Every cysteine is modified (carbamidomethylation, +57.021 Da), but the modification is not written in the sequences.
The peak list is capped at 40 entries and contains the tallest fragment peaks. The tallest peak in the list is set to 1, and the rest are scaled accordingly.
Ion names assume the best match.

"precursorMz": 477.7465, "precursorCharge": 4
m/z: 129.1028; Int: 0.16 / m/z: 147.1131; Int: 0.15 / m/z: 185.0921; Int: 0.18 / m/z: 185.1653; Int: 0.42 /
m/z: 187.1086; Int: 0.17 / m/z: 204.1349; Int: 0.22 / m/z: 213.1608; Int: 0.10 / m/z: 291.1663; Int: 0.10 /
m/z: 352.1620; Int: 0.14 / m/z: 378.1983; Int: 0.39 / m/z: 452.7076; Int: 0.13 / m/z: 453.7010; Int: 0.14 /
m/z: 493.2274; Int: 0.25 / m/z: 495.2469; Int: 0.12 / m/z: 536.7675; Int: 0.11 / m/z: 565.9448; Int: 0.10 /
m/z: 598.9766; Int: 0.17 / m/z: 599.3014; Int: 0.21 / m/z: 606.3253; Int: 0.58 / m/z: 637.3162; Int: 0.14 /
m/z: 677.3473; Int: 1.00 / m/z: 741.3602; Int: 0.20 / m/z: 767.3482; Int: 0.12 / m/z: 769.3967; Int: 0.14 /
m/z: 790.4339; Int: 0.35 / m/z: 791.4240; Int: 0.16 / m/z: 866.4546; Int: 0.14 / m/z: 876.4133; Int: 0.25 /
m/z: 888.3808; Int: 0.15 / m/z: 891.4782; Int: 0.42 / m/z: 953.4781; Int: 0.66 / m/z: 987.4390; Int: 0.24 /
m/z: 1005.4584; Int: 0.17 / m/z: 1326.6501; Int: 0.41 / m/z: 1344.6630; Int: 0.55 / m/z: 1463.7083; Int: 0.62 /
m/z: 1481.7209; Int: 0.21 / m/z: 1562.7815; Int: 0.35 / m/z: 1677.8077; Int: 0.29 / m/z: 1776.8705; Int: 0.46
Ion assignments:
147.1131	y1 +K
204.1349	y2 +G
291.1663	y3 +S
378.1983	y4 +S
493.2274	y5 +D
677.3473	y7 +AL
790.4339	y8 +I
891.4782	y9 +T
637.3162	y13^2
1344.6630	y14 +A
1481.7209	y15 +H
741.3602	y15^2
565.9448	y17^3 +DV
213.1608	b2 +IV
129.1028	y1-H2O
187.1086	y2-NH3
1326.6501	y14-H2O
1463.7083	y15-H2O
1562.7815	y16-H2O
1677.8077	y17-H2O
1776.8705	y18-H2O
185.1653	a2
352.1620	internal-DVH
Peptide candidates:
  IVDVHAGGMHTIALDSSGK (confident)
Mods: none; Theoretical neutral mass: 1906.9571 Da; Error: -0.1 ppm; Matched intensity: 66%; Bonds covered: 12 of 18; Source protein: Regulator of chromosome condensation-like (LOC113505125, A0A7E5WT37); Residues: 79-97; Taxon: Trichoplusia ni; Observed mass: 1906.957 Da

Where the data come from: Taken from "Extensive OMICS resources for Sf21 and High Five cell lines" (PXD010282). The study's record names Spodoptera frugiperda and Trichoplusia ni. The sample: strain: High Five; material: cells; extract: tryptic peptides, high pH reversed-phase prefractionated; method: MaxQuant Andromeda peak list, HCD FTMS. For digestion, trypsin was used. Processing: isotope clusters collapsed and converted to charge 1; other peaks left as measured.